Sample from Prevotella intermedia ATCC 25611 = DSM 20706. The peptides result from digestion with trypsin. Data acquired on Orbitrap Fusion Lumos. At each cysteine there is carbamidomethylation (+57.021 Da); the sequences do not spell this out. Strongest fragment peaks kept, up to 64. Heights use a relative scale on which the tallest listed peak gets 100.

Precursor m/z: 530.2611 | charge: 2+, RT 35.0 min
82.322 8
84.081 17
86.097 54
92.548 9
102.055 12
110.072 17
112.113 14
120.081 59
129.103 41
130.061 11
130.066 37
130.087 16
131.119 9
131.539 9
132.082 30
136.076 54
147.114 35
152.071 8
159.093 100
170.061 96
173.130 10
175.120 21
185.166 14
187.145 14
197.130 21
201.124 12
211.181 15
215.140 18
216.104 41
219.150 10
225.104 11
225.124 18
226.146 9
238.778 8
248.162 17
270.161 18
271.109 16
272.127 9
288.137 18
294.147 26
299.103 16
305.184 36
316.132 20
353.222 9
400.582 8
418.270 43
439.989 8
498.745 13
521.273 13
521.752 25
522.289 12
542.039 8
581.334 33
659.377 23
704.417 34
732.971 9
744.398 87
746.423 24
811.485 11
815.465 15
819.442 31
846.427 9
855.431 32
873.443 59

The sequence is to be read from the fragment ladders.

Neutral mass 1058.508 Da (precursor m/z 530.2611, 2+).

y series, C-terminal residue first, counted from water plus a proton (19.018):
y1 147.114: +128.096 = K
y2 248.162: +101.048 = T
y3 305.184: +57.022 = G
y4 418.270: +113.086 = L/I
y5 581.334: +163.064 = Y
y6 744.398: +163.064 = Y
y7 873.443: +129.045 = E
Interval from the last y ion to the full peptide (MH+): 186.07 = W

The peptide WEYYLGTK is the match, with a theoretical mass of 1058.507 Da. These steps cannot tell L from I.

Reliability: 99%
Marked peaks: y1 at 147.114 | y2 at 248.162 | y3 at 305.184 | y4 at 418.270 | y5 at 581.334 | y6 at 744.398 | y7 at 873.443 | b2 at 316.132 | y1-H2O at 129.103 | y1-NH3 at 130.087 | y4-NH3++ at 201.124 | y7-H2O at 855.431 | a2 at 288.137 | precursor-NH3++ at 521.752 | immonium K-NH3 at 84.081 | immonium L/I at 86.097 | immonium E at 102.055 | immonium Y at 136.076 | immonium W at 159.093